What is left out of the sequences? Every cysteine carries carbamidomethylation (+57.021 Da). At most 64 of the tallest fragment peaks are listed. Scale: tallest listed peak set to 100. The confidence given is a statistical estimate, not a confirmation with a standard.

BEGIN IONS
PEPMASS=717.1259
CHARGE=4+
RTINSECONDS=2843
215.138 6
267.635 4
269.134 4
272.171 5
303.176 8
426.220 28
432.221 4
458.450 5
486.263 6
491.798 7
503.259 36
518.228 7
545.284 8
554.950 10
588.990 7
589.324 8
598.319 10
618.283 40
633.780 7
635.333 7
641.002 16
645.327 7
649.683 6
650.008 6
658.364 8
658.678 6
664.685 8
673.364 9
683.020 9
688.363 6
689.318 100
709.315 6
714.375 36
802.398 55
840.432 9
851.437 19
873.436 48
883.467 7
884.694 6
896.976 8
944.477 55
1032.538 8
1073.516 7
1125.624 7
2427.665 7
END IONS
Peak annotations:
y2+ +QR 303.18
y3+ +E 432.22
y4+ +A 503.26
y5+ +D 618.28
y6+ +A 689.32
y7+ +I 802.40
y8+ +A 873.44
y9+ +A 944.48
b4+ 486.26
b6+ +ID 714.38
b7+ +H 851.44
b7++ 426.22
b14++ 840.43
b15++ +L 896.98
b15+++ 598.32
b16+++ +Q 641.00
b17+++ +A 664.69
b18+++ +A 688.36
internal-KKQC 545.28
Peptide call: LRSEIDHVKKQCANLQAAIADAEQR at M+1
Probability correct: 90%
Formula: C119H202N40O40S; Calculated mass: 2863.4723 Da; Cleavages seen: 13 of 24; Order taken from the database: L1-E4, I5-D6, V8-N14, Q24-R25

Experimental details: The sample was prepared from Homo sapiens. The sample: material: urine; method: MStern blot, Q Exactive, 75 min gradient, DDA. Digestion: trypsin. Tandem mass spectra were obtained by HCD.